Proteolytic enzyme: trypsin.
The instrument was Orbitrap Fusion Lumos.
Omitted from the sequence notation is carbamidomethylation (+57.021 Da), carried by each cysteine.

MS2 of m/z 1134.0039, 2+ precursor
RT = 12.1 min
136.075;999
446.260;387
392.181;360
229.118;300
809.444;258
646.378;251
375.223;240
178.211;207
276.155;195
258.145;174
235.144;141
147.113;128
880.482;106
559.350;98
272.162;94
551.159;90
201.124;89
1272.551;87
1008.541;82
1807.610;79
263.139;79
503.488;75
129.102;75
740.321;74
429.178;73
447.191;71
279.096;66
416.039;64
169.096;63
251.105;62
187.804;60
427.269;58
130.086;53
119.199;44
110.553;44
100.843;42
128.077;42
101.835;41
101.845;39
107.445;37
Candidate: LDYVSMM(ox)CNEQAYSLAVEK (confidence 55%) or LDYVSM(ox)MCNEQAYSLAVEK (confidence 45%)
Neutral mass: 2265.993 Da
Identified fragments, assuming the first:
129.102: y_1-H2O
130.086: y_1-NH3
136.075: imm Y
147.113: y_1
201.124: a_2
229.118: b_2
235.144: internal YV-CO
258.145: y_2-H2O
263.139: internal YV
272.162: internal SLA
276.155: y_2
279.096: internal DY
375.223: y_3
392.181: b_3
446.260: y_4
551.159: internal M(ox)CNE
559.350: y_5
646.378: y_6
809.444: y_7
880.482: y_8
1008.541: y_9